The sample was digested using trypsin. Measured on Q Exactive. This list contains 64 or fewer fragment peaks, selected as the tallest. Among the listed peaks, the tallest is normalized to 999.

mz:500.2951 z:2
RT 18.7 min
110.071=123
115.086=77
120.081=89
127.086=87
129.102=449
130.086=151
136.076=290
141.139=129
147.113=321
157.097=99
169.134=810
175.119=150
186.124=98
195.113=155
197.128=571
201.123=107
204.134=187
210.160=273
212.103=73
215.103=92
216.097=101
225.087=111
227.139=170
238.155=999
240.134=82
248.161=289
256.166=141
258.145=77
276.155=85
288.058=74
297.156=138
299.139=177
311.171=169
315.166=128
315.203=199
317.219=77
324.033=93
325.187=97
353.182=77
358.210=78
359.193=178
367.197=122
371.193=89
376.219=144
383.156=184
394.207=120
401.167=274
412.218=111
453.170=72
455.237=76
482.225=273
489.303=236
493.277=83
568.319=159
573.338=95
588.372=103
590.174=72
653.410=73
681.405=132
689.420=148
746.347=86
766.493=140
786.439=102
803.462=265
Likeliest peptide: (+26.02)-VANTVIQTK
Reliability: 0.90
Calculated monoisotopic mass: 998.5760 Da
Error: -0.4 ppm
Matched intensity: 42%
Cleavages seen: 7 of 8
Residues whose order the peaks leave open: V1-A2
Fragment matches:
ion	m/z
a2	169.13
b2	197.13
y1-H2O	129.10
y1	147.11
y2	248.16
y7	803.46
y4	489.30
y3-NH3	359.19
b3	311.17
y1-NH3	130.09
y6	689.42
y3	376.22
int(NTV-H2O)	297.16
int(NTV)	315.17
b4-H2O	394.21
b4	412.22
y5	588.37
y7-NH3	786.44
b5-H2O	493.28
y3-H2O	358.21